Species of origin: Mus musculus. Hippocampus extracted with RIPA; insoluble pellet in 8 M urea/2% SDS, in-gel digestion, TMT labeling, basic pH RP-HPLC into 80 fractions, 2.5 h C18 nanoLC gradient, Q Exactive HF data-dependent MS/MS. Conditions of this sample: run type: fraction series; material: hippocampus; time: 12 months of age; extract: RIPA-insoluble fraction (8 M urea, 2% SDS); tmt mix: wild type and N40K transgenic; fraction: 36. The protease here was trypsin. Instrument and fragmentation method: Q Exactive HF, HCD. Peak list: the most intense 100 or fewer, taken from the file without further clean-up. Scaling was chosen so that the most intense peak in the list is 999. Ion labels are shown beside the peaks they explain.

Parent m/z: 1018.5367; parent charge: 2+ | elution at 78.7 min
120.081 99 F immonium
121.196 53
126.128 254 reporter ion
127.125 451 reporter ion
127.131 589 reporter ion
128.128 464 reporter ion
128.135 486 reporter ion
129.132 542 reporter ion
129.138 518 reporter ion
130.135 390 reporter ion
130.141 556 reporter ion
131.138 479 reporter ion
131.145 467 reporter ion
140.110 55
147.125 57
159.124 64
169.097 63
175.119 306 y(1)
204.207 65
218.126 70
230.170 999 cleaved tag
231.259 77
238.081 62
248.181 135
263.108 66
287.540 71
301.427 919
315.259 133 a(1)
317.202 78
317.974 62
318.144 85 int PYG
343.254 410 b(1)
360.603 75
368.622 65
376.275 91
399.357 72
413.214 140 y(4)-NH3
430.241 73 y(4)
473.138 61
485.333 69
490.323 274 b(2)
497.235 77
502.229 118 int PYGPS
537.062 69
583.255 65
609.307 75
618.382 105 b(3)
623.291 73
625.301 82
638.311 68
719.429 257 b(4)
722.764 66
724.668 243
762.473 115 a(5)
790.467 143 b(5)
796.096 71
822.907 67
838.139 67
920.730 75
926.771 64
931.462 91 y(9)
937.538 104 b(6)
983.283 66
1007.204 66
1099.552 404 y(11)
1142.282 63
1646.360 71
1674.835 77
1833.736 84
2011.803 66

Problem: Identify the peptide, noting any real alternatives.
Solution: {"[TMT6plex]-LFQTAFPAPYGPSPASR": "90%"}

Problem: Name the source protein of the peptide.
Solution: TAF6-like RNA polymerase II p300/CBP-associated factor-associated factor 65 kDa subunit 6L (Taf6l, Q8R2K4), residues 571 to 587.

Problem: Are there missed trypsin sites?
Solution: Zero.

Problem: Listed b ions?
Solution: b1, b2, b3, b4, b5 and b6.

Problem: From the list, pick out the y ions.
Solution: y1, y4, y9 and y11.